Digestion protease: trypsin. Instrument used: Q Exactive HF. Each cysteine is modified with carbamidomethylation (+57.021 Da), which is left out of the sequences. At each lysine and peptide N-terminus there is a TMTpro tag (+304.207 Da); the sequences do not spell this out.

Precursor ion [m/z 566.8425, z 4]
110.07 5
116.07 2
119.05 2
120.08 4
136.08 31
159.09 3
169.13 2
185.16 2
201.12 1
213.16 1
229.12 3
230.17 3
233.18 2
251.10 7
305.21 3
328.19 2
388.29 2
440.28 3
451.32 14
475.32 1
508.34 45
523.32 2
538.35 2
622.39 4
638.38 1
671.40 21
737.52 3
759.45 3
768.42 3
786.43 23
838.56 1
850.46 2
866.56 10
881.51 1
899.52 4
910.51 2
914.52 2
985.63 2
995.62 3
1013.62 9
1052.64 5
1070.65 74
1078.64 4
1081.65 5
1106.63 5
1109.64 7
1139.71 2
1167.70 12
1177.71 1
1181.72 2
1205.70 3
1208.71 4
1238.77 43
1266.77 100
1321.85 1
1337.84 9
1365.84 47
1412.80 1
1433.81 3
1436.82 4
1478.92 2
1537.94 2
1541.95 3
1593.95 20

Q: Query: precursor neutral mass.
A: 2263.341 Da, calculated as (m/z − 1.00728) × 4.

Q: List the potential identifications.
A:
#1 KEFGPVVIDYGK - 0.99

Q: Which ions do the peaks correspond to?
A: immonium F 120.08, immonium Y 136.08, int VI-CO 185.16, int ID-CO 201.12, int VI 213.16, int ID 229.12, cleaved tag 305.21, int VID 328.19, y1 451.32, y2 508.34, y3 671.40, b1 737.52, y4-H2O 768.42, y4 786.43, a2 838.56, b2 866.56, y5-H2O 881.51, y5 899.52, a3 985.63, b3-H2O 995.62, b3 1013.62, b4-H2O 1052.64, b4 1070.65, a5 1139.71, b5 1167.70, a6 1238.77, b6 1266.77, a7 1337.84, b7 1365.84, b8 1478.92, b9 1593.95

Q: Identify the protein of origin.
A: Cytoplasmic dynein 1 heavy chain 1 (Dync1h1, P38650), residues 1098 to 1109; number of other genes with the same peptide: 1.

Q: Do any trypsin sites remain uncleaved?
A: The enzyme failed to cut after K1, giving a count of 1.

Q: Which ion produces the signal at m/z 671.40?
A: The signal at m/z 671.40 is annotated y3: the last 3 residues (YGK), charge 1+.

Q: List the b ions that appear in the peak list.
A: b1, b2, b3, b4, b5, b6, b7, b8 and b9.